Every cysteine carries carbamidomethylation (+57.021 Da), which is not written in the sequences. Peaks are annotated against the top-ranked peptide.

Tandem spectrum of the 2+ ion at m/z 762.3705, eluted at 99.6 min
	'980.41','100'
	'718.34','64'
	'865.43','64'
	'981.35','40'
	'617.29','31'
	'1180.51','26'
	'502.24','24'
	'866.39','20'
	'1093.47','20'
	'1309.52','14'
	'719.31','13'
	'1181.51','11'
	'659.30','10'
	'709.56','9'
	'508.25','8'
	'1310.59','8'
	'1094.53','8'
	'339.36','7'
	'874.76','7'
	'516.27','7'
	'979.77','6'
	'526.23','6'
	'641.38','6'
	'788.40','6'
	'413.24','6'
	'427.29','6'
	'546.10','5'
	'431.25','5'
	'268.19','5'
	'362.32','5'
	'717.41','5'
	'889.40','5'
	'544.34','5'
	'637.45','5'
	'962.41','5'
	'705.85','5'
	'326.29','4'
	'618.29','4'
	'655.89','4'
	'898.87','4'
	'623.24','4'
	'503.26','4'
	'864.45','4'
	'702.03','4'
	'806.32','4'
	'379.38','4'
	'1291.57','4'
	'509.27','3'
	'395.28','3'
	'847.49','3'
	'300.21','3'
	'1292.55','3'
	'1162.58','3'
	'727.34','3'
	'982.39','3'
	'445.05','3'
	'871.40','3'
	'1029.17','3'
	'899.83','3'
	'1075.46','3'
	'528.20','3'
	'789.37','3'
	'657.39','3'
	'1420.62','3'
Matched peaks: 268.19 = y2 | 502.24 = y4 | 617.29 = y5 | 718.34 = y6 | 865.43 = y7 | 980.41 = y8 | 1093.47 = y9 | 1180.51 = y10 | 1309.52 = y11 | 705.85 = y12^2 | 431.25 = b4 | 544.34 = b5 | 659.30 = b6 | 806.32 = b7 | 962.41 = y8-H2O | 1075.46 = y9-H2O | 1162.58 = y10-H2O | 1291.57 = y11-H2O | 326.29 = b3-H2O | 413.24 = b4-H2O | 526.23 = b5-H2O | 641.38 = b6-H2O | 788.40 = b7-H2O | 889.40 = b8-H2O | 516.27 = a5 | 503.26 = y4 13C | 618.29 = y5 13C | 719.31 = y6 13C | 789.37 = b7-H2O 13C | 866.39 = y7 13C | 981.35 = y8 13C | 1094.53 = y9 13C | 1181.51 = y10 13C | 1310.59 = y11 13C
Ranking:
#1 LTESLDFTDYASR(+6) (0.99)
PTMs: a heavy SILAC label on R13 | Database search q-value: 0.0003 | Source protein: Serine/threonine-protein kinase mTOR (MTOR, P42345) | Residues: 1142-1154 | Organism: Homo sapiens | Observed mass: 1522.726 Da | Stretches of unproven order: Y10-A11, S12-R13

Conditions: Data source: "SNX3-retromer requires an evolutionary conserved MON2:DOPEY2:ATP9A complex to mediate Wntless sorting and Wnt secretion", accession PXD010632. Sample organism: Homo sapiens. Sample details: strain: RPE-1; material: cell lysate; extract: GFP nanotrap immunoprecipitation; silac channels: GFP (light), GFP-SNX3 (medium), GFP-SNX12 (heavy). Protein cleavage by trypsin. These are CID spectra acquired on LTQ Orbitrap Velos. Fragments were measured at unit resolution, so match them within 0.5 m/z.